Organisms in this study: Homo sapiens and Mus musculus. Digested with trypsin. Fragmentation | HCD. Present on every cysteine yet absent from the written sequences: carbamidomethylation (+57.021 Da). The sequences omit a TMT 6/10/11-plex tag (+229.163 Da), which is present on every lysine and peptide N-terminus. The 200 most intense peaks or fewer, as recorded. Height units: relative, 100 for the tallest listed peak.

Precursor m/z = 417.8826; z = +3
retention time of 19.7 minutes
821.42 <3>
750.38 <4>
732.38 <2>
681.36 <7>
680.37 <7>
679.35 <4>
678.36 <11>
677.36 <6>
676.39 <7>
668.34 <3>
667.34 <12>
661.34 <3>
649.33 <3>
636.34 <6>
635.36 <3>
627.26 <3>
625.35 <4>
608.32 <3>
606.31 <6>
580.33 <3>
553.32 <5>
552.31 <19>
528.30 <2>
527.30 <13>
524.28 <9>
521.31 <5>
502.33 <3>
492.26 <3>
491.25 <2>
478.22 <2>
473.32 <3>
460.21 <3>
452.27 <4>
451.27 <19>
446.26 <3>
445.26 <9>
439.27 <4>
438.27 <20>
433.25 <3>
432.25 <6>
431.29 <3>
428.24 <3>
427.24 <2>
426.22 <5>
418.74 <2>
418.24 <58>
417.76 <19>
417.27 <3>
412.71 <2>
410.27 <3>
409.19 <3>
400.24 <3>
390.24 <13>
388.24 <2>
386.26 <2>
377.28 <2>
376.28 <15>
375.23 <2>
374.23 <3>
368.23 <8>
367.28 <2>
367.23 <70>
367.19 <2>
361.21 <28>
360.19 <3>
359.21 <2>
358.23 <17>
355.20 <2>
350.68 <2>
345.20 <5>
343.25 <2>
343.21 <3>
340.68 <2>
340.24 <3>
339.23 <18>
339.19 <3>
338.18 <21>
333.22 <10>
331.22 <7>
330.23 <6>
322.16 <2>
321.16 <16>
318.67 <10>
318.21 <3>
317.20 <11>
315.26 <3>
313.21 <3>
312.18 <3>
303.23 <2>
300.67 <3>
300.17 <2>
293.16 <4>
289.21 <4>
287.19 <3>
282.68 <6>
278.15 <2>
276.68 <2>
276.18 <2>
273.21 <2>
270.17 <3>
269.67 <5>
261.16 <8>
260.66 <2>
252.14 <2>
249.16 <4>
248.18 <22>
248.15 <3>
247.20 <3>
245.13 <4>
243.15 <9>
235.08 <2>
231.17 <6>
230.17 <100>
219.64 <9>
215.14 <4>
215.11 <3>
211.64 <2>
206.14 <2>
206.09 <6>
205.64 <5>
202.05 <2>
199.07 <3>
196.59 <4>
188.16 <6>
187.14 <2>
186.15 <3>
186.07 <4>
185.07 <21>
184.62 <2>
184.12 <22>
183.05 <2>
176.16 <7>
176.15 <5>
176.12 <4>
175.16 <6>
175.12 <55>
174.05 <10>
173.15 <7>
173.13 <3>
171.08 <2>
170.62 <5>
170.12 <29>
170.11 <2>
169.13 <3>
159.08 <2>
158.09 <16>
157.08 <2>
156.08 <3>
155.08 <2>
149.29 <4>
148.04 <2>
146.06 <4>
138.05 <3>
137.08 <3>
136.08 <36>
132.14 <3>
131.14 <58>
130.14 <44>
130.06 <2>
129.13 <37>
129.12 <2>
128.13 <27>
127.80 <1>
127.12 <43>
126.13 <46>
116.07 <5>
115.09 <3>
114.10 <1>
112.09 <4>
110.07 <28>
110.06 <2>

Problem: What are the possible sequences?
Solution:
#1 HAM(+15.99)DTLYR (secure, 99%)

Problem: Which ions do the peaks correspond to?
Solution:
mz,ion
175.12,y1+
338.18,y2+
451.27,y3+
552.31,y4+
667.34,y5+
367.23,b1+
184.12,b1++
438.27,b2+
219.64,b2++
293.16,b3++
158.09,y1-NH3+
321.16,y2-NH3+
433.25,y3-H2O+
649.33,y5-H2O+
750.38,y6-CH4SO+
821.42,y7-CH4SO+
521.31,b3-CH4SO+
339.23,a1+
410.27,a2+
110.07,immonium H
112.09,immonium R-NH3
136.08,immonium Y
230.17,intact tag
126.13,tag reporter
127.12,tag reporter
128.13,tag reporter
129.13,tag reporter
130.14,tag reporter
131.14,tag reporter
132.14,tag reporter M+1
137.08,immonium Y M+1
176.12,y1+ M+1
184.62,b1++ M+1
231.17,intact tag M+1
322.16,y2-NH3+ M+1
339.19,y2+ M+1
340.24,a1+ M+1
368.23,b1+ M+1
439.27,b2+ M+1
452.27,y3+ M+1
553.32,y4+ M+1
668.34,y5+ M+1